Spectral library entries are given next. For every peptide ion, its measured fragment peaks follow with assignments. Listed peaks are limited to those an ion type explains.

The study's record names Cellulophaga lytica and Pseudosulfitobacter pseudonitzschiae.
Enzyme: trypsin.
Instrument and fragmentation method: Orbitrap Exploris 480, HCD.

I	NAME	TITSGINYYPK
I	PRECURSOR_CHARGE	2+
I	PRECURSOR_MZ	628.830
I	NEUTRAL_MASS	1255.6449
MZ,intensity,ion
1042.521,54.7,y9+
941.474,16.8,y8+
854.444,12.3,y7+
797.425,3.3,y6+
684.337,7.4,y5+
619.819,6.4,prec-H2O++
570.295,3.3,y4+
407.230,8.8,y3+
316.187,4.3,b3+
244.166,15.0,y2+
215.139,22.4,b2+
187.144,100.0,a2+
147.113,4.5,y1+
136.076,9.9,imm Y
129.102,10.5,y1-H2O+
END
P(correct): 0.99

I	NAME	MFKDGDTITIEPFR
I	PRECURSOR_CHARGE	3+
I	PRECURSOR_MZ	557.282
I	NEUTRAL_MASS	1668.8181
MZ,intensity,ion
1263.626,2.2,y11+
1009.470,5.2,b9+
991.455,10.2,b9-H2O+
908.417,8.4,b8+
890.416,3.6,b8-H2O+
880.425,3.1,a8+
875.502,3.9,y7+
795.335,35.6,b7+
777.325,15.5,b7-H2O+
769.899,2.1,y13++
762.416,100.0,y6+
760.888,2.0,y13-H2O++
744.405,3.4,y6-H2O+
694.282,9.6,b6+
687.352,3.8,y12-H2O++
676.273,3.4,b6-H2O+
661.367,59.7,y5+
548.283,61.3,y4+
530.271,11.0,y4-H2O+
522.238,3.4,b4+
505.236,4.6,b9++
496.228,5.9,b9-H2O++
419.241,78.1,y3+
416.178,2.6,internal-KDGD
407.215,2.3,b3+
402.215,11.7,y3-NH3+
398.170,4.5,b7++
389.130,4.3,internal-DGDT
279.116,5.0,b2+
276.172,3.6,internal-FK
251.121,13.8,a2+
243.134,4.4,internal-IE
215.139,14.8,internal-TI
210.124,3.0,y3++
187.144,30.9,internal-TI-CO
175.119,13.4,y1+
120.081,5.4,imm F
104.053,15.6,imm M
END
P(correct): 0.99

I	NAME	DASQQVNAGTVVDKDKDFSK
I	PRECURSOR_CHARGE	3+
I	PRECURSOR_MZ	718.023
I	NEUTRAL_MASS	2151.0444
MZ,intensity,ion
1523.771,7.0,y14+
1338.692,11.8,y12+
1180.628,10.7,y10+
1081.554,20.6,y9+
983.498,27.0,y18++
982.487,19.4,y8+
974.991,9.4,y18-NH3++
939.985,13.3,y17++
931.470,35.2,y17-NH3++
930.980,8.2,y17-H2O++
875.954,73.3,y16++
866.951,26.8,y16-H2O++
811.923,100.0,y15++
802.917,13.0,y15-H2O++
762.390,94.7,y14++
753.880,15.1,y14-NH3++
753.379,8.4,y14-H2O++
739.363,11.5,y6+
705.367,29.2,y13++
669.849,29.3,y12++
624.335,13.5,y5+
541.285,7.7,y9++
530.221,12.7,b5+
496.241,7.5,y4+
402.162,8.3,b4+
384.150,15.4,b4-H2O+
381.215,20.5,y3+
344.157,15.7,internal-SQQ
274.103,13.1,b3+
256.092,10.7,b3-H2O+
234.145,9.7,y2+
216.098,32.5,internal-SQ
187.071,49.4,b2+
159.077,46.7,a2+
129.102,11.5,y1-H2O+
101.071,15.2,imm Q
END
P(correct): 0.99

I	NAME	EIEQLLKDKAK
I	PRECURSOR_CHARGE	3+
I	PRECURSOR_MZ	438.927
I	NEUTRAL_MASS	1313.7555
MZ,intensity,ion
815.536,17.5,y7+
702.452,21.6,y6+
684.436,2.9,y6-H2O+
593.364,6.0,y10++
589.366,27.0,y5+
584.836,3.4,b10++
571.354,3.5,y5-H2O+
536.822,81.3,y9++
527.817,100.0,y9-H2O++
482.227,5.3,b4-H2O+
472.301,24.6,y8++
463.789,41.7,y8-NH3++
463.295,24.9,y8-H2O++
461.272,21.8,y4+
443.264,6.2,y4-H2O+
432.923,11.4,prec-H2O+++
408.271,22.8,y7++
399.266,3.2,y7-H2O++
395.911,6.3,y10+++
371.191,10.5,internal-IEQ
354.165,6.9,b3-H2O+
353.182,13.5,internal-IEQ-H2O
351.729,13.8,y6++
346.245,12.7,y3+
342.725,3.0,y6-H2O++
295.186,7.6,y5++
286.676,4.1,y5-NH3++
258.109,14.0,internal-EQ
244.130,3.0,internal-KD
240.098,15.2,internal-EQ-H2O
225.124,16.5,b2-H2O+
218.150,10.2,y2+
215.139,24.9,a2+
147.113,17.8,y1+
130.086,7.6,y1-NH3+
129.102,38.3,y1-H2O+
102.055,29.7,a1+
101.071,5.0,imm Q
END
P(correct): 0.99